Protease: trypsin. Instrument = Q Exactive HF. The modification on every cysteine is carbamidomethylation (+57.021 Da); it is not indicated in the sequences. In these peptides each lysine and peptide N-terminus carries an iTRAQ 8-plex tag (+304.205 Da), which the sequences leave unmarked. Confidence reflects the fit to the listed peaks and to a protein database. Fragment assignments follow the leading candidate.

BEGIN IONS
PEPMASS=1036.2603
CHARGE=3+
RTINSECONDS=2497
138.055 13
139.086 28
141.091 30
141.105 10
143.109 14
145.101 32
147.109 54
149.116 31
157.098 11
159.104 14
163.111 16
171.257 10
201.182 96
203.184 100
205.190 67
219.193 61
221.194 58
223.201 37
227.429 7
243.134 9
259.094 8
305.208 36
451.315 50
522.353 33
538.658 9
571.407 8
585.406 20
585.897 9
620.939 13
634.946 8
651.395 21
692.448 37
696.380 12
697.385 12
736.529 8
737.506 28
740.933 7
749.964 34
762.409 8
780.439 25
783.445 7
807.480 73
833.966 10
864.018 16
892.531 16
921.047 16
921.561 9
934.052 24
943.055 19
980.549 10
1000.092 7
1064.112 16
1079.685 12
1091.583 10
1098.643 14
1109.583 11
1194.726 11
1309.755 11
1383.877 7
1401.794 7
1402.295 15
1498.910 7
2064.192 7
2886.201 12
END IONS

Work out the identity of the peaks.
  807.480 b6^2
  451.315 y1
  692.448 b4^2
  305.208 tag ion
  749.964 b5^2
  522.353 y2
  737.506 b1
  780.439 y4
  934.052 b9-H2O^2
  651.395 y3
  585.406 b2^2
  943.055 b9^2
  892.531 b8^2
  864.018 b7^2
  1064.112 b11^2
  1098.643 b12-H2O^2
  1109.583 y7
  1091.583 y7-H2O
  980.549 y6
  634.946 b3^2
  1383.877 b4
  1498.910 b5

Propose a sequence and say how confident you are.
KKVDDDLGTIESLEEAK
Certainty: secure, 99%

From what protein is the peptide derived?
Myosin-10 (MYH10, A0A452F6C9), residues 1377 to 1393; it is shared, with other genes numbering 3.

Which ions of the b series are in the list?
b1, b2, b3, b4, b5, b6, b7, b8, b9 and b11.

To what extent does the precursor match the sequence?
The calculated m/z comes out at 1036.2687, for an error of -8.1 ppm.

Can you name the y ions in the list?
y1, y2, y3, y4, y6 and y7.